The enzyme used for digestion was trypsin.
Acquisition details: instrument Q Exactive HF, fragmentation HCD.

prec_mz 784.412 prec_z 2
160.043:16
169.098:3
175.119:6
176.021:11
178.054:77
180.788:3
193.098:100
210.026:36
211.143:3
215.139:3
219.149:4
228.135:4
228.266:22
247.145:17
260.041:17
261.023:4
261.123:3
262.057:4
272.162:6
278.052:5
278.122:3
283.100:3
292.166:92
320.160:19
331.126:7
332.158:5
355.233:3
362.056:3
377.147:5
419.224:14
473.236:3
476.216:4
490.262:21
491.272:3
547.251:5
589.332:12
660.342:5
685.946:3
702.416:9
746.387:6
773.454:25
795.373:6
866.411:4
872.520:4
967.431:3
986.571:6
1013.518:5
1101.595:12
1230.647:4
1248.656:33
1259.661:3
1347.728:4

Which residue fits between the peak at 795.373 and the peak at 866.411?
The spacing comes out at 71.038. That corresponds to alanine (A), residue mass 71.037.

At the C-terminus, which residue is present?
Lysine, written K.

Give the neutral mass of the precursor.
1566.809 Da = 2 × (m/z − 1.00728).

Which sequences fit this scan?
[+57.0215]-YVFDNVALVASGQK
Confidence in the match: good, 85%
Could also be: none of these [speculative, 15%]

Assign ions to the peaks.
a1 at 193.098, int(VF-CO) at 219.149, int(VF) at 247.145, a2 at 292.166, b2 at 320.160, int(ALVA) at 355.233, int(FDN) at 377.147, y4 at 419.224, y5-NH3 at 473.236, int(VFDN) at 476.216, y5 at 490.262, y6 at 589.332, y7 at 702.416, y8 at 773.454, b6 at 795.373, b7 at 866.411, y9 at 872.520, y10 at 986.571, y11 at 1101.595, y12-H2O at 1230.647, y12 at 1248.656, y13 at 1347.728

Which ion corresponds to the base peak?
m/z 193.098 is identified as a1, representing the first residue (Y), charge 1+, minus CO.